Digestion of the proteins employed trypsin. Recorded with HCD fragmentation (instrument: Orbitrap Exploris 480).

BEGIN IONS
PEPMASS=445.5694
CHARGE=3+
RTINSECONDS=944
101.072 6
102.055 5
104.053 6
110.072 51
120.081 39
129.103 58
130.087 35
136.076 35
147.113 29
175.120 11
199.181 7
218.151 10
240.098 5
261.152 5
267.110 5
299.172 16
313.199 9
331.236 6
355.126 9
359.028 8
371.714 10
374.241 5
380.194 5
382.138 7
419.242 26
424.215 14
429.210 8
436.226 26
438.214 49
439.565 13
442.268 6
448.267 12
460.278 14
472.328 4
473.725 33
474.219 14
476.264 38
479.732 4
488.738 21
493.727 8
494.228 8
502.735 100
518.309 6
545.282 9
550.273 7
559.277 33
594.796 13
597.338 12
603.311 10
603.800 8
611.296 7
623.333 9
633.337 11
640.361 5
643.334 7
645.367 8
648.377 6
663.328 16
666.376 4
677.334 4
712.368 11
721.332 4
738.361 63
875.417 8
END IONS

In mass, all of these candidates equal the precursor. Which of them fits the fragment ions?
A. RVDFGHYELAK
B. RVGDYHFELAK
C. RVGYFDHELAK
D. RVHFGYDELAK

Pick C, RVGYFDHELAK. Matched fragment ions of the b and y series: 10 for A, 10 for B, 16 for C and 11 for D.

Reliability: confident, 99%
Marked peaks: 147.113 y(1) | 218.151 y(2) | 331.236 y(3) | 460.278 y(4) | 597.338 y(5) | 299.172 y(5)++ | 712.368 y(6) | 313.199 b(3) | 476.264 b(4) | 623.333 b(5) | 738.361 b(6) | 875.417 b(7) | 438.214 b(7)++ | 502.735 b(8)++ | 559.277 b(9)++ | 594.796 b(10)++ | 129.103 y(1)-H2O | 130.087 y(1)-NH3 | 442.268 y(4)-H2O | 721.332 b(6)-NH3 | 429.210 b(7)-H2O++ | 493.727 b(8)-H2O++ | 550.273 b(9)-H2O++ | 448.267 a(4) | 439.565 precursor-H2O+++ | 267.110 int(HE) | 380.194 int(HEL) | 382.138 int(DHE) | 102.055 Imm-E | 110.072 Imm-H | 120.081 Imm-F | 136.076 Imm-Y | 494.228 b(8)-H2O++ isotope